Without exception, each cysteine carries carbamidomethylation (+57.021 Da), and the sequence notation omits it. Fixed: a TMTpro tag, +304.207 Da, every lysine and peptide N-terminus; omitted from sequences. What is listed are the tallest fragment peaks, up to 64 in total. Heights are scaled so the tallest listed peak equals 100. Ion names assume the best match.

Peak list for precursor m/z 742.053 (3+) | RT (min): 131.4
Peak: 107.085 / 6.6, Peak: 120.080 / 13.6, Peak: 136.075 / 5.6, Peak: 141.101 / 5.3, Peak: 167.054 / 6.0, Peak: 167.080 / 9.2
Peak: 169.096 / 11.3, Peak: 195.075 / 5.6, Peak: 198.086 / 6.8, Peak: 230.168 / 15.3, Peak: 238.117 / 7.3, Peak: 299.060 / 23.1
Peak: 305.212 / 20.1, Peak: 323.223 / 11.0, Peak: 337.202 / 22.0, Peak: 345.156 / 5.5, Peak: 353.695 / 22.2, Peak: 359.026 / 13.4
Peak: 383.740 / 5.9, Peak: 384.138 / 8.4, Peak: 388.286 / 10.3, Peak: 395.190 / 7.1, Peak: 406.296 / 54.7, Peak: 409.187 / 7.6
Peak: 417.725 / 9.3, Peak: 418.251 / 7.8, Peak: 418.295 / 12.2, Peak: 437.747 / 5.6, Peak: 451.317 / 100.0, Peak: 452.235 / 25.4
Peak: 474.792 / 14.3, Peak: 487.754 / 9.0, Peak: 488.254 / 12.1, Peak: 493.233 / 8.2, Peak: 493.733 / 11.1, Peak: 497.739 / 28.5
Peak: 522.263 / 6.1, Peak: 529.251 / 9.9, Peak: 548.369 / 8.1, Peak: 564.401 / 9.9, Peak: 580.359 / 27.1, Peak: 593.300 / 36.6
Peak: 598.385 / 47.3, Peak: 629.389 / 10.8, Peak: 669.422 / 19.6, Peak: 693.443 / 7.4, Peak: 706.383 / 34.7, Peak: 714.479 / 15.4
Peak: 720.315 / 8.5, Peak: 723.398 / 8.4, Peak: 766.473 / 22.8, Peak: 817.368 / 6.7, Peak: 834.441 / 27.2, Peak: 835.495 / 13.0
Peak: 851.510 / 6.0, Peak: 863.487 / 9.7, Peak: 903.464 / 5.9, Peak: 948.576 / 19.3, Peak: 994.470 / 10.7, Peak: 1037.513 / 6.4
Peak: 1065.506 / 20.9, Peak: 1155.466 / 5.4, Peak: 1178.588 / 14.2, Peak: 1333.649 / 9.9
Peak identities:
120.080: F immonium
141.101: int. PA-28
169.096: int. PA
305.212: intact tag
345.156: int. CAL
383.740: y4^2
418.251: y5-98^2
451.317: y1
474.792: y6-98^2
522.263: b2
593.300: b3
598.385: y2
669.422: y3
706.383: b4
766.473: y4
834.441: b5
835.495: y5-98
948.576: y6-98
994.470: b6
1037.513: a7
1065.506: b7
1178.588: b8
Candidate: GCALQCAILS[Phospho]PAFK
P(correct): 99%
Competing matches: n/a
Mods: phosphorylation on S10; Chemical formula: C83[13C]14H161N20[15N]4O28PS2; Calculated monoisotopic mass: 2223.1442 Da; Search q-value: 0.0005

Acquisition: TMT-labelled peptides enriched for phosphopeptides (pS/pT/pY), fractionated, analysed by LC-MS with a 180 min gradient. Sample conditions: fraction: 6. Protease for the digest: trypsin. Peptide fragmentation: HCD.